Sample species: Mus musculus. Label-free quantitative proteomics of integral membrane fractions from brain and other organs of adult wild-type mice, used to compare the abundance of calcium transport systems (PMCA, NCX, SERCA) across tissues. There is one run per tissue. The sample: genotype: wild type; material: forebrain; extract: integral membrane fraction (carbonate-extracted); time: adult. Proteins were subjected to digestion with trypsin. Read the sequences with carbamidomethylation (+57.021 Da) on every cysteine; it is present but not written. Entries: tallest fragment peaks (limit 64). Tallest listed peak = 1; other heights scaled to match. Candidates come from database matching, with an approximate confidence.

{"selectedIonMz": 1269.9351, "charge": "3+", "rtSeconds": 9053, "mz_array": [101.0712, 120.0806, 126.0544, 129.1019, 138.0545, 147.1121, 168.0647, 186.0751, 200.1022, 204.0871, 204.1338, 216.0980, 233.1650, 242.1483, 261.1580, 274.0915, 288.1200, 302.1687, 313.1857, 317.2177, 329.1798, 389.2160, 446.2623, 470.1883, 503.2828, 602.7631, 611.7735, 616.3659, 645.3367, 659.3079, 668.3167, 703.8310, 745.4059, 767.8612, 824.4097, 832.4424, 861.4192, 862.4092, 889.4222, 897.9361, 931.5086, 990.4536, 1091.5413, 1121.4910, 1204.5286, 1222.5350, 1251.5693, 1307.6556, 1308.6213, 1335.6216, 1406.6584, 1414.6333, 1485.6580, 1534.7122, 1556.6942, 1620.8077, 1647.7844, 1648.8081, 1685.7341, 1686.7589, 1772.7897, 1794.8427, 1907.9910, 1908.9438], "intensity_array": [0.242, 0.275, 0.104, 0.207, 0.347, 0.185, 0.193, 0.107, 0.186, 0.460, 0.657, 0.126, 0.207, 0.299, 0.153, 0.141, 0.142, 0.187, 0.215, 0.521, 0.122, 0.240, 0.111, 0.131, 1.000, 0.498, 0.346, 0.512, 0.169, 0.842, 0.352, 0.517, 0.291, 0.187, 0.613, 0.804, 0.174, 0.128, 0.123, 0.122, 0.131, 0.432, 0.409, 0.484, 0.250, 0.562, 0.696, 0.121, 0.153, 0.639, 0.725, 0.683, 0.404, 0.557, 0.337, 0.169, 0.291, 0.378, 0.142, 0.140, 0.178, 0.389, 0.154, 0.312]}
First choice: (+42.01)-GELFRSEEMTLAQLFLQSEAAYCCVSELGELGK
Conf.: 0.99
Modifications: acetylation on the N-terminus; Theoretical neutral mass: 3806.7842 Da; Matched intensity: 85%; Backbone bonds with an ion: 26 of 32; Protein match: V-type proton ATPase 116 kDa subunit a 1 (Atp6v0a1, Q9Z1G4); Precursor neutral mass: 3806.783 Da; Stretches of unproven order: G1-R5, S6-E7, L16-Q17
Assignments: y5 (503.2828); b11-H2O²⁺ (659.3079); y8 (832.4424); b12 (1406.6584); y11 (1251.5693); y12 (1414.6333); y2 (204.1338); b11 (1335.6216); b14²⁺ (824.4097); b10 (1222.5350); b13 (1534.7122); y3 (317.2177); b12²⁺ (703.8310); y6 (616.3659); b10-H2O²⁺ (602.7631); b9 (1121.4910); b8 (990.4536); y10 (1091.5413); y13 (1485.6580); b15 (1794.8427); b11²⁺ (668.3167); b10²⁺ (611.7735); y14 (1556.6942); int(QL) (242.1483); y7 (745.4059); b14 (1647.7844); immonium F (120.0806); b10-H2O (1204.5286); immonium Q (101.0712); int(QLF) (389.2160); int(LAQ) (313.1857); y1-H2O (129.1019); int(LF-CO) (233.1650); b13²⁺ (767.8612); int(AQ) (200.1022); y1 (147.1121); y16 (1772.7897); b7 (861.4192); b5 (645.3367); int(LF) (261.1580); y15 (1685.7341); int(SEA) (288.1200); y9 (931.5086); int(QS) (216.0980); b15-NH3²⁺ (889.4222); int(LQS) (329.1798); b15²⁺ (897.9361); y4 (446.2623)